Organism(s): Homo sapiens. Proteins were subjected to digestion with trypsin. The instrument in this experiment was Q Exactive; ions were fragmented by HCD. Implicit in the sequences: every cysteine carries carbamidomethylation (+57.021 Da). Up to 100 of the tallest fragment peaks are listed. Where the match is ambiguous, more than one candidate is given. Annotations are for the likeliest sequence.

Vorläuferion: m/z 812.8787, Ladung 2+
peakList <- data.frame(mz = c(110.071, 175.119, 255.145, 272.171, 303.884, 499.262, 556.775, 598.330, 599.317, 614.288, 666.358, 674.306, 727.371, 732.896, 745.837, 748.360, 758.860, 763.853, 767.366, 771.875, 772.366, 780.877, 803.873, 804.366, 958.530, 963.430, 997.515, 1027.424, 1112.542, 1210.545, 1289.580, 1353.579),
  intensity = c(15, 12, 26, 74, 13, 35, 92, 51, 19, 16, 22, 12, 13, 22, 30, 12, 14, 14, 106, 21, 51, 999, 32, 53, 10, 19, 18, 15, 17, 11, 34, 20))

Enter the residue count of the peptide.
13 residues long.

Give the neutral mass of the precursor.
The value is 1623.743 Da, the product of (m/z − 1.00728) and 2.

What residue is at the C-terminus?
Arginine, i.e. R.

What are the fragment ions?
y1 175.119, y2 272.171, y5 598.330, y6 727.371, y8 997.515, y8^2+ 499.262, y9 1112.542, y9^2+ 556.775, y10^2+ 614.288, b8 1027.424, b11 1353.579, y2-NH3 255.145, y10-NH3 1210.545, y11-NH3^2+ 674.306, b8-CH4SO 963.430, b11-CH4SO 1289.580, prec-CH4SO^2+ 780.877, prec-H2O^2+ 803.873, prec-NH3^2+ 804.366, imm(H) 110.071

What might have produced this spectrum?
1. M[Oxidation]LHDN[Deamidated]RNEPTQPR | strong, 95%

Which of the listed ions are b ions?
b8 and b11.

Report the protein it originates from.
PDZ and LIM domain protein 3 (PDLIM3, Q53GG5), residues 236 to 248.